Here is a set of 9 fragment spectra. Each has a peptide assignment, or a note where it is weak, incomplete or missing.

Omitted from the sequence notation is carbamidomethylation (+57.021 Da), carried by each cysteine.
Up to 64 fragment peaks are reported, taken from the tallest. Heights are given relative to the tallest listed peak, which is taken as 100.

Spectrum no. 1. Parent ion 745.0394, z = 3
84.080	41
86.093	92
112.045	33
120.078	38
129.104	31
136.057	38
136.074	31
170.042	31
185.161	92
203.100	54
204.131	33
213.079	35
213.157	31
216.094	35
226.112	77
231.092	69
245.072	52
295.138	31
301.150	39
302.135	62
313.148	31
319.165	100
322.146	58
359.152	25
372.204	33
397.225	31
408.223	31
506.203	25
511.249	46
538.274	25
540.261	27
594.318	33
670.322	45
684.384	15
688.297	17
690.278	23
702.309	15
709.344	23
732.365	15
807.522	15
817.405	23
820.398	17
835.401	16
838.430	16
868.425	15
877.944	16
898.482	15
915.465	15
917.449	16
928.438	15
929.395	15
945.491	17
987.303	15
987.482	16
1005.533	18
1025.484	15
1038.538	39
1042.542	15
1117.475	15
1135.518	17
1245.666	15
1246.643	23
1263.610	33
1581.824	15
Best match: LVTEALDNNPQSIEDFKN[+0.9840]GK, highly likely, 85%
Annotation: 84.080 -> imm. K-17 | 86.093 -> imm. L/I | 120.078 -> imm. F | 185.161 -> a2 | 204.131 -> y2 | 213.157 -> b2 | 295.138 -> internal PQS-18 | 301.150 -> y3-18 | 302.135 -> y3-17 | 313.148 -> internal PQS | 594.318 -> y5 | 709.344 -> y6 | 838.430 -> b8-18 | 1263.610 -> y11

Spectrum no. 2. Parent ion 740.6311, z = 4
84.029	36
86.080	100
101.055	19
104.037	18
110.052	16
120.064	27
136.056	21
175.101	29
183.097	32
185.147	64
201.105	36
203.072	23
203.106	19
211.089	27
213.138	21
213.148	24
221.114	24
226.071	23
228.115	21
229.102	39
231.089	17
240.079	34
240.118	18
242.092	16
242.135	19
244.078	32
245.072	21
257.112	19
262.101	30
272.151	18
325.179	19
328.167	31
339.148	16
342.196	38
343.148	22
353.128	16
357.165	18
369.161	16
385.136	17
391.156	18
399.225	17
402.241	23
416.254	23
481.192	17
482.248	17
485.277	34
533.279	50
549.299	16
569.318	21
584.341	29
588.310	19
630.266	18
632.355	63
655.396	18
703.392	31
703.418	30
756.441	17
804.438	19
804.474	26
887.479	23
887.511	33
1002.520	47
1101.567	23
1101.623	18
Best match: LVEVQQTSAMLTTFNEVDM[+15.9949]TAVMNLR isolated at M+2, about even, 40%; else LVEVQQTSAM[+15.9949]LTTFNEVDMTAVMNLR isolated at M+2, less likely, 15%; else LVEVQQTSAMLTTFN[+0.9840]EVDM[+15.9949]TAVMNLR isolated at M+1, less likely, 5%
Annotation for the first candidate: 342.196 -> b3 | 402.241 -> y3 | 533.279 -> y4 | 569.318 -> b5 | 632.355 -> y5 | 703.392 -> y6 | 804.438 -> y7 | 1101.567 -> y10-64

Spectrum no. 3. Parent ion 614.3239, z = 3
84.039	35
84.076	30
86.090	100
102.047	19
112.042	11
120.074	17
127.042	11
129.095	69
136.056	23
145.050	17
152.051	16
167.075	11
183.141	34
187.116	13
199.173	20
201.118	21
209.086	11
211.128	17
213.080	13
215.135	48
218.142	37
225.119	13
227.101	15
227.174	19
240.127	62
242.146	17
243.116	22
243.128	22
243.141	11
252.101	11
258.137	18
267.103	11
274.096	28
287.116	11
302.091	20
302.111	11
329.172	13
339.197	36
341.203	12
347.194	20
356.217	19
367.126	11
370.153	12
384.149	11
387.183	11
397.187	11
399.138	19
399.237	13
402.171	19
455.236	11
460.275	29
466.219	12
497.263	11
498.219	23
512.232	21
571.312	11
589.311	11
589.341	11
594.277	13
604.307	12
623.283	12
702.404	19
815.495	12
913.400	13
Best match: N[+0.9840]GEPIQTGDLLLEIEKA, highly likely, 85%
Annotation: 347.194 -> y3 | 399.237 -> y7-18^2 | 460.275 -> y4 | 512.232 -> b5 | 571.312 -> y5-18 | 589.311 -> y5 | 702.404 -> y6 | 815.495 -> y7 | 913.400 -> b9

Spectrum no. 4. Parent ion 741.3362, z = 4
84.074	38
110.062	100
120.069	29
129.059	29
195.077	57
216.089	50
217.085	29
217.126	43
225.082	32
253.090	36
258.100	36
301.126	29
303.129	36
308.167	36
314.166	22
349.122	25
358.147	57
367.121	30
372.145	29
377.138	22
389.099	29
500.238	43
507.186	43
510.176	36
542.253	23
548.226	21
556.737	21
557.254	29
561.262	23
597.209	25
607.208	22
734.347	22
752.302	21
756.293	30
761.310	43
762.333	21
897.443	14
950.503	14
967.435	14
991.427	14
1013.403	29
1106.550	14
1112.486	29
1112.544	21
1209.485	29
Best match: GAEHDNHHDVPVSTDPFSQEVYHGISS isolated at M+1, less likely, 25%; else GAEHDNHHDVPVSTDPFSQ[+0.9840]EVYHGISS, less likely, 5%
Annotation for the first candidate: 372.145 -> b7-18^2 | 500.238 -> y5 | 507.186 -> b9^2 | 548.226 -> b10-17^2 | 556.737 -> b10^2 | 607.208 -> b6-17 | 734.347 -> y20^3 | 761.310 -> b7 | 1209.485 -> b11

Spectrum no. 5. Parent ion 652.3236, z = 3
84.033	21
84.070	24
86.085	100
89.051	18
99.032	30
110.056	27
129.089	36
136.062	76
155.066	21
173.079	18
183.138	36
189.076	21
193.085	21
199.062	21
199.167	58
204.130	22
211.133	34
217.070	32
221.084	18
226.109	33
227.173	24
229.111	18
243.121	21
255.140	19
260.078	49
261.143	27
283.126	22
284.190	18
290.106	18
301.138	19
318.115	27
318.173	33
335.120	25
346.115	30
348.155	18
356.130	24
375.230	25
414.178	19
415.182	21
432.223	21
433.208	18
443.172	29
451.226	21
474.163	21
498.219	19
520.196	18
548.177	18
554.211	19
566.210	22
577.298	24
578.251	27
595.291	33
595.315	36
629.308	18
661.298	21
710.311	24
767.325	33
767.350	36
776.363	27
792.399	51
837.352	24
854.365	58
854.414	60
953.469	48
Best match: ILGYSEEPLVSGDYNGNK, highly likely, 90%
Annotation: 227.173 -> b2 | 318.173 -> y3 | 432.223 -> y4 | 578.251 -> y5-17 | 595.291 -> y5 | 710.311 -> y6 | 767.325 -> y7 | 837.352 -> y8-17 | 854.365 -> y8

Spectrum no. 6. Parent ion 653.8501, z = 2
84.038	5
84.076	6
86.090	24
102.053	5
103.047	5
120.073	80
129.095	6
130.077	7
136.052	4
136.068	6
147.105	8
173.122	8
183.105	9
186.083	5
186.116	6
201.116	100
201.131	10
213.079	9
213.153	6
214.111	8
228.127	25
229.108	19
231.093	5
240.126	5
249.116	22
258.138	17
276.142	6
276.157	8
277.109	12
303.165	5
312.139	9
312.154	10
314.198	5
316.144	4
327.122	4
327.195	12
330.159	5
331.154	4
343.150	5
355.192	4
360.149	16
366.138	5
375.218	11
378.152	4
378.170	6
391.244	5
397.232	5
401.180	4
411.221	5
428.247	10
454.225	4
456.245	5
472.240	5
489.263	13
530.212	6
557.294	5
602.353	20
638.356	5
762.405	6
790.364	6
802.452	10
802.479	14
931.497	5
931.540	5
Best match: DLFETVLNVEK, highly likely, 85%
Annotation: 276.157 -> y2 | 375.218 -> y3 | 472.240 -> y4-17 | 489.263 -> y4 | 602.353 -> y5 | 802.479 -> y7 | 931.497 -> y8

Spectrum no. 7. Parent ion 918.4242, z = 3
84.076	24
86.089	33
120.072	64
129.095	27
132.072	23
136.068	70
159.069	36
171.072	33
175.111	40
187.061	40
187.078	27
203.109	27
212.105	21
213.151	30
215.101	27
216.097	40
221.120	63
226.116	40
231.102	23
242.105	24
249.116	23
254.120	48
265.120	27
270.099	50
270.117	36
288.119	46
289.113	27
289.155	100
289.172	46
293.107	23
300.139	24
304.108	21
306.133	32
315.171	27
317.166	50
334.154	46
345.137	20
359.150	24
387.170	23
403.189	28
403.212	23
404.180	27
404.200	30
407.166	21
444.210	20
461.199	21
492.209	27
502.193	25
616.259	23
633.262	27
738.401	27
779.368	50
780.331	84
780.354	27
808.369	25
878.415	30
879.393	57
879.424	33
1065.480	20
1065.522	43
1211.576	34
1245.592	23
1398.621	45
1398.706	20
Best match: DATFGIYENTDKGEFWVFNDN[+0.9840]GGR, about even, 50%; else DATFGIYENTDKGEFWVFN[+0.9840]DNGGR, less likely, 35%
Annotation for the first candidate: 288.119 -> b3 | 387.170 -> y4-17 | 492.209 -> b5 | 502.193 -> y5-17 | 633.262 -> y6 | 780.331 -> y7 | 879.393 -> y8 | 1065.480 -> y9 | 1398.621 -> y12

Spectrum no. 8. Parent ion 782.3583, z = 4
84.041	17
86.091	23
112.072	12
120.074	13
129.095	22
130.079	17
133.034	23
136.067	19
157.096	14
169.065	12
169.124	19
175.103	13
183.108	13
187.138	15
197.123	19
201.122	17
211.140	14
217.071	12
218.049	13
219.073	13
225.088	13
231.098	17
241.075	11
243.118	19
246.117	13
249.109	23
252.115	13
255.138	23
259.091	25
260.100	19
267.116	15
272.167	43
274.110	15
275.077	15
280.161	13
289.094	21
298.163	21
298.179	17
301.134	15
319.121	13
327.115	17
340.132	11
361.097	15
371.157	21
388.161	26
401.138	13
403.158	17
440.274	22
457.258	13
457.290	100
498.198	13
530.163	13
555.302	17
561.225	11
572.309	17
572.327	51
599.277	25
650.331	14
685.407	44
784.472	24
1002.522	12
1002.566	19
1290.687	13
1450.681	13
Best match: TTPVTWDMNCLEEVCGACSMVIN[+0.9840]GKPR, highly likely, 85%
Annotation: 272.167 -> y2 | 298.179 -> internal TPV | 457.290 -> y4 | 555.302 -> y5-17 | 572.309 -> y5 | 685.407 -> y6 | 784.472 -> y7 | 1002.522 -> y9 | 1450.681 -> y13

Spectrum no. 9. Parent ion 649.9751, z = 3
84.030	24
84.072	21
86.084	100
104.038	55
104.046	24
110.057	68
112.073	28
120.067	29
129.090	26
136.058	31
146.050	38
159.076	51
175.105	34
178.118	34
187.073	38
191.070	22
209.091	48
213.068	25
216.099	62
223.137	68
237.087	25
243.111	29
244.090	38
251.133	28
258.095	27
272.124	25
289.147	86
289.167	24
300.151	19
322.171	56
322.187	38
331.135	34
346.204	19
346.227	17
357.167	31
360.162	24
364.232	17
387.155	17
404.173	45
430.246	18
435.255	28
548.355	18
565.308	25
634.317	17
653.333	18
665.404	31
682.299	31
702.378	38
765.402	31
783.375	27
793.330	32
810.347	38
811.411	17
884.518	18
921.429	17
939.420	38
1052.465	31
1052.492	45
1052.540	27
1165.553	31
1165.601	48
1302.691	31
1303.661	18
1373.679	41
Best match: MSGWLAHILEQYDN[+0.9840]NR, about even, 45%; else MSGWLAHILEQYDNN[+0.9840]R, less likely, 10%
Annotation for the first candidate: 258.095 -> b3-18 | 289.167 -> y2 | 387.155 -> y3-17 | 682.299 -> y5 | 783.375 -> b7 | 793.330 -> y6-17 | 810.347 -> y6 | 1052.465 -> y8 | 1165.553 -> y9 | 1373.679 -> y11

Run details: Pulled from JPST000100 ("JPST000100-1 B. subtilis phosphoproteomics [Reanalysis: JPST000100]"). Taxon: Bacillus subtilis. The protease used was trypsin. Instrument of acquisition: TripleTOF 5600.